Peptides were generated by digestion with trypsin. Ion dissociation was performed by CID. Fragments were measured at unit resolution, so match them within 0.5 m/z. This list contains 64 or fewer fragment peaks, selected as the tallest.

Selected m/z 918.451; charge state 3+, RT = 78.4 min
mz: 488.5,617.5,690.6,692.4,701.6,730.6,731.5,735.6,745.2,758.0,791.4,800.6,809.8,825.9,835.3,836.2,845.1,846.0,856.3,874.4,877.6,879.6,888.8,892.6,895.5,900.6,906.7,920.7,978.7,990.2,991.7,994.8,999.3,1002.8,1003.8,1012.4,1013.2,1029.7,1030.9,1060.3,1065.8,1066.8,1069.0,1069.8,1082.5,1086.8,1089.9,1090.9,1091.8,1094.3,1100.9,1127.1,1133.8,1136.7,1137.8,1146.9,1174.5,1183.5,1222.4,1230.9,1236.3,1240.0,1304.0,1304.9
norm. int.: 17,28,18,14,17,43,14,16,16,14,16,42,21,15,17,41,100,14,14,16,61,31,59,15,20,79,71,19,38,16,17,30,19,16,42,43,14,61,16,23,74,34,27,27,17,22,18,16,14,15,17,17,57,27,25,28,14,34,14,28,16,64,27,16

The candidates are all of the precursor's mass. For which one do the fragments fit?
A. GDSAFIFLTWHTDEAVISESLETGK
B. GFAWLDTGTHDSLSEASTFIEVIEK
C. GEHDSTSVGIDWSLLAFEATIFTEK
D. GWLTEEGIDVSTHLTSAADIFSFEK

B fits best.

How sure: firm, 99%
Assignments: y4 (488.5), y5 (617.5), y6 (730.6), y7 (877.6), y8 (978.7), y9 (1065.8), y10 (1136.7), y21^2+ (1146.9), b6 (690.6), b7 (791.4), b13^2+ (701.6), b14^2+ (745.2), b15^2+ (809.8), b16^2+ (845.1), b17^2+ (888.8), b19^2+ (1012.4), b21^2+ (1133.8), b22^2+ (1183.5), b13-H2O^2+ (692.4), b15-H2O^2+ (800.6), b16-H2O^2+ (836.2), b17-H2O^2+ (879.6), b19-H2O^2+ (1003.8), b20-H2O^2+ (1060.3), b23-H2O^2+ or y22-H2O^2+ (1230.9), y22^2+ or b23^2+ (1240.0), y6 13C (731.5), y9 13C (1066.8)